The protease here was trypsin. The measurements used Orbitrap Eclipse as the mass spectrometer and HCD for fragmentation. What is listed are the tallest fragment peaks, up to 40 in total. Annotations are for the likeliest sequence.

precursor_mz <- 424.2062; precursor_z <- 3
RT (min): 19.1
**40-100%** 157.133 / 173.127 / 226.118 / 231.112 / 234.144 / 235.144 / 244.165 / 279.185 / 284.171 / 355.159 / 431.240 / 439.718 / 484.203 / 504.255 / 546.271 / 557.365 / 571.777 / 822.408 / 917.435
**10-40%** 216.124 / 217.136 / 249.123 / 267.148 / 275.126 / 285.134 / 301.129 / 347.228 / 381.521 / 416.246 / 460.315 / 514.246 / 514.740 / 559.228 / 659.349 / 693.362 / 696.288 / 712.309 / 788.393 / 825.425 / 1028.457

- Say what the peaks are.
  284.17: y2 +HK
431.24: y3 +F
216.12: y3^2+
546.27: y4 +D
659.35: y5 +I
788.39: y6 +E
917.44: y7 +E
571.78: y9^2+ +PQ
381.52: y9^3+
226.12: b3 +GAP
267.15: y2-NH3
514.25: y8-H2O^2+
514.74: y8-NH3^2+
355.16: int PQE
484.20: int PQEE
712.31: int PQEEID

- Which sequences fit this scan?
  GAPQEEIDFHK, probability 0.99